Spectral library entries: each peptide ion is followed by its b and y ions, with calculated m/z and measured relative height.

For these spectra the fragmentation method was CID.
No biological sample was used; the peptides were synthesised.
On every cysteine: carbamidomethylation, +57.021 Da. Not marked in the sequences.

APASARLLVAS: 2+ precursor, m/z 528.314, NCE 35
169.097   0.030 "b2"; 177.087   0.080 "y2"; 240.134   0.030 "b3"; 276.155   0.080 "y3"
327.166   0.020 "b4"; 389.239   0.020 "y4"; 390.740   0.150 "b8^2"; 398.203   0.030 "b5"
440.274   0.810 "b9^2"; 444.269   0.030 "y9^2"; 475.793   1.000 "b10^2"; 492.795   0.210 "y10^2"
502.324   0.030 "y5"; 554.305   0.040 "b6"; 658.425   0.060 "y6"; 667.389   0.140 "b7"
729.462   0.040 "y7"; 780.473   0.480 "b8"; 816.494   0.090 "y8"; 879.541   0.490 "b9"
887.531   0.120 "y9"; 950.578   0.040 "b10"

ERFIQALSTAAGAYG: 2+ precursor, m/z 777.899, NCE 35
239.103   0.140 "y2"; 286.151   0.020 "b2"; 310.140   0.030 "y3"; 367.161   0.090 "y4"
433.219   0.020 "b3"; 438.198   0.140 "y5"; 473.261   0.010 "b8^2"; 509.235   0.120 "y6"
523.785   0.020 "b9^2"; 546.303   0.160 "b4"; 559.304   0.050 "b10^2"; 594.822   0.120 "b11^2"
610.283   0.190 "y7"; 623.333   0.200 "b12^2"; 658.852   0.910 "b13^2"; 674.362   0.450 "b5"
697.315   0.530 "y8"; 713.378   0.040 "y14^2"; 740.383   0.520 "b14^2"; 745.399   0.240 "b6"
810.399   0.100 "y9"; 858.483   1.000 "b7"; 881.436   0.100 "y10"; 945.515   0.250 "b8"
1009.495   0.100 "y11"; 1046.563   0.270 "b9"; 1117.600   0.410 "b10"; 1122.579   0.010 "y12"
1188.637   0.470 "b11"; 1245.659   0.110 "b12"; 1269.647   0.010 "y13"; 1316.696   0.460 "b13"

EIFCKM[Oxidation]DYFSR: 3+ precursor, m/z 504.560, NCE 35
205.113   0.030 "y3^2"; 243.134   0.030 "b2"; 262.151   0.130 "y2"; 286.645   0.060 "y4^2"
344.158   0.050 "y5^2"; 390.202   0.020 "b3"; 409.219   1.000 "y3"; 417.676   0.130 "y6^2"
470.699   0.010 "b7^2"; 481.724   0.560 "y7^2"; 552.230   0.080 "b8^2"; 561.739   0.530 "y8^2"
572.283   0.130 "y4"; 625.765   0.020 "b9^2"; 635.273   0.470 "y9^2"; 687.310   0.140 "y5"

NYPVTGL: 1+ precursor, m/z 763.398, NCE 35
278.114   0.030 "b2"; 290.171   0.050 "y3"; 375.166   0.020 "b3"; 474.235   0.090 "b4"
486.292   1.000 "y5"; 575.282   0.110 "b5"; 632.304   0.070 "b6"; 649.356   0.020 "y6"

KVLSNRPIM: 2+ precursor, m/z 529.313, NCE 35
228.171   0.060 "b2"; 258.652   0.010 "y4^2"; 263.142   0.030 "y2"; 341.255   0.060 "b3"
349.719   0.020 "b6^2"; 359.189   0.050 "y6^2"; 360.195   0.050 "y3"; 398.245   0.030 "b7^2"
415.731   0.020 "y7^2"; 428.287   0.040 "b4"; 454.787   0.340 "b8^2"; 465.265   0.060 "y8^2"
516.296   0.060 "y4"; 630.339   0.090 "y5"; 698.431   0.090 "b6"; 717.371   0.400 "y6"
795.484   0.030 "b7"; 830.455   1.000 "y7"; 908.568   0.040 "b8"; 929.524   0.490 "y8"

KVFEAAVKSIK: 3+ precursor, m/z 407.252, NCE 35
130.602   0.040 "y2^2"; 147.113   0.050 "y1"; 228.171   0.020 "b2"; 238.166   0.010 "y4^2"
260.197   0.020 "y2"; 288.163   0.060 "b5^2"; 323.682   0.060 "b6^2"; 347.229   0.080 "y3"
358.737   0.350 "y7^2"; 375.239   0.020 "b3"; 423.258   0.040 "y8^2"; 475.324   0.120 "y4"
480.779   0.050 "b9^2"; 496.792   1.000 "y9^2"; 504.282   0.110 "b4"; 537.321   0.120 "b10^2"
546.327   0.730 "y10^2"; 574.392   0.100 "y5"; 575.319   0.080 "b5"; 645.429   0.060 "y6"
646.356   0.070 "b6"; 716.466   0.090 "y7"; 745.424   0.040 "b7"; 845.509   0.050 "y8"

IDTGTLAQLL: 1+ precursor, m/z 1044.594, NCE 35
557.366   0.094 "y5"; 601.319   0.078 "b6"; 672.356   0.078 "b7"; 715.435   0.031 "y7"
800.415   0.328 "b8"; 816.483   0.750 "y8"; 913.499   1.000 "b9"; 931.509   0.047 "y9"

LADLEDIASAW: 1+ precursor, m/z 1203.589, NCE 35
542.282   0.043 "b5"; 657.309   0.117 "b6"; 662.314   0.021 "y6"; 770.393   0.234 "b7"
791.357   0.021 "y7"; 841.430   0.319 "b8"; 904.441   0.021 "y8"; 928.462   0.287 "b9"
999.499   1.000 "b10"

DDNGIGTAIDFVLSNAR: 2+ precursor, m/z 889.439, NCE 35
345.104   0.020 "b3"; 360.199   0.040 "y3"; 402.126   0.030 "b4"; 447.231   0.220 "y4"
461.243   0.020 "y8^2"; 515.210   0.110 "b5"; 560.315   0.350 "y5"; 572.231   0.010 "b6"
659.383   0.160 "y6"; 673.279   0.040 "b7"; 688.880   0.030 "y13^2"; 717.391   0.050 "y14^2"
744.316   0.080 "b8"; 774.412   0.070 "y15^2"; 806.452   0.220 "y7"; 831.926   0.040 "y16^2"
857.400   0.130 "b9"; 921.479   0.570 "y8"; 972.427   0.120 "b10"; 1034.563   0.400 "y9"
1105.600   0.350 "y10"; 1119.495   0.060 "b11"; 1206.648   0.170 "y11"; 1218.564   0.130 "b12"
1263.669   1.000 "y12"; 1331.648   0.110 "b13"; 1376.753   0.060 "y13"; 1418.680   0.040 "b14"
1433.775   0.100 "y14"; 1532.723   0.020 "b15"; 1603.760   0.020 "b16"

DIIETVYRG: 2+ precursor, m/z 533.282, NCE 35
229.118   0.100 "b2"; 232.140   0.030 "y2"; 342.202   0.080 "b3"; 395.204   0.170 "y3"
419.227   0.130 "y7^2"; 471.245   0.080 "b4"; 475.769   0.010 "y8^2"; 494.272   0.080 "y4"
495.766   1.000 "b8^2"; 572.293   0.050 "b5"; 595.320   0.150 "y5"; 671.361   0.060 "b6"
724.362   0.190 "y6"; 834.424   0.020 "b7"; 837.446   0.180 "y7"

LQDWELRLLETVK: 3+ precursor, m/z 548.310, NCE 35
242.150   0.060 "b2"; 357.177   0.020 "b3"; 486.316   0.070 "y8^2"; 643.877   0.070 "y10^2"
701.390   1.000 "y11^2"; 765.420   0.170 "y12^2"